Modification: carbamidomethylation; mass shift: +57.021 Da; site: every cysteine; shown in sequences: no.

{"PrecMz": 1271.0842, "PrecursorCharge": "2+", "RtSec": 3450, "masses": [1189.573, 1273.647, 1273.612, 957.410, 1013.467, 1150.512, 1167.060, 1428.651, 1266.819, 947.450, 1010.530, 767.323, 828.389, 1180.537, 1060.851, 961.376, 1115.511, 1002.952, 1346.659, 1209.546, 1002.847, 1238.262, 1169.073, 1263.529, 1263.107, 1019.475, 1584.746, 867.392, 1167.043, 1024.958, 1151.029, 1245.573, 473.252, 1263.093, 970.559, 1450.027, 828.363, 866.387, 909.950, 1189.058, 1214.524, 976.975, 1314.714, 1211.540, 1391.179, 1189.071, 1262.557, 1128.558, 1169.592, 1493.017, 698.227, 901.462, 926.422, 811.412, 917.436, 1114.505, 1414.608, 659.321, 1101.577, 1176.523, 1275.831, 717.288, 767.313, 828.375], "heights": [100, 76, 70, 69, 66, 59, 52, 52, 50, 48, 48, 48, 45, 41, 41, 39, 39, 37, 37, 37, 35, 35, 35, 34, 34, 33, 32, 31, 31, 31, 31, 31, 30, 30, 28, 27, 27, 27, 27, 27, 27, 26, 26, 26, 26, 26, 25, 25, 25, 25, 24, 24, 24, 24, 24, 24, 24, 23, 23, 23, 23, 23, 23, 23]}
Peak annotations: 957.41: b8 | 1013.47: y9 | 767.32: y7 | 1584.75: y14 | 866.39: y8 | 1214.52: y21²⁺ | 1262.56: precursor-NH3²⁺ | 1114.51: y10 | 828.38: b7
Interpretation: IENNDEIEGWNITFVDTGMESK (prob. 90%)
Elemental formula: C109H165N27O41S | Error: +6.4 ppm | Explained intensity: 15% | Bonds covered: 7 of 21 | Protein match: Bifunctional protein GlmU (NEF87_004331, A0ABY6HZN9) | Residues: 85-106 | Protein's organism: Candidatus Lokiarchaeum

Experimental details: Organism(s): Candidatus Lokiarchaeum ossiferum. Conditions of this sample: material: formaldehyde-crosslinked cell lysate; treatment: IgG beads (control); extract: immunoprecipitation, on-bead digest. Proteolysis: trypsin. Instrument for these spectra: timsTOF HT.